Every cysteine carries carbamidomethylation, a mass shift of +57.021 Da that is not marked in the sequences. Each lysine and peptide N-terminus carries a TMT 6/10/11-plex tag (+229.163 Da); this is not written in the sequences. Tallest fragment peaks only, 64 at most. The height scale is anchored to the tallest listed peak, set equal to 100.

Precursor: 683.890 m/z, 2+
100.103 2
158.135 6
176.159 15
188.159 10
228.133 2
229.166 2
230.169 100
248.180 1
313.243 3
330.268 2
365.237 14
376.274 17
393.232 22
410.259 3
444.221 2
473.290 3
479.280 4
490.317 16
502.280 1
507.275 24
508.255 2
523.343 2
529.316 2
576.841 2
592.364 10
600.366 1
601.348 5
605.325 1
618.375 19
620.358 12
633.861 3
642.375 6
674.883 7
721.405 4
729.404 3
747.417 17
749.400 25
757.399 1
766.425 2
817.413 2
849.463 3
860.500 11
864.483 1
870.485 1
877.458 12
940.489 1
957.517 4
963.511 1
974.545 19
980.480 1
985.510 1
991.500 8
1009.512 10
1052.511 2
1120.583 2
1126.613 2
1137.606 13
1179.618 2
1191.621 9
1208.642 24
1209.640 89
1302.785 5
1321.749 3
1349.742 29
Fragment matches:
| m/z | ion |
|---|---|
| 376.274 | y1 |
| 490.317 | y2 |
| 618.375 | y3 |
| 747.417 | y4 |
| 860.500 | y5 |
| 974.545 | y6 |
| 393.232 | b1 |
| 507.275 | b2 |
| 620.358 | b3 |
| 749.400 | b4 |
| 877.458 | b5 |
| 991.500 | b6 |
| 473.290 | y2-NH3 |
| 600.366 | y3-H2O |
| 601.348 | y3-NH3 |
| 729.404 | y4-H2O |
| 957.517 | y6-NH3 |
| 365.237 | a1 |
| 479.280 | a2 |
| 592.364 | a3 |
| 721.405 | a4 |
| 849.463 | a5 |
| 963.511 | a6 |
| 674.883 | precursor-H2O++ |
| 228.133 | NL internal |
| 230.169 | cleaved tag |
Sequence: YNLEQNK
Reliability: 99%
Mods: only the fixed ones | Elemental formula: C55[13C]8H101N13[15N]2O18 | Calculated mass: 1365.7658 Da | Bond coverage: 6 of 6 | Taxon: Nematostella vectensis | Neutral mass: 1365.765 Da | Residues the ladder does not order: none

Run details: The sample was sourced from Nematostella vectensis. Conditions of this sample: material: decellularized mesoglea (extracellular matrix). Cleavage enzyme: trypsin. Acquired on Q Exactive.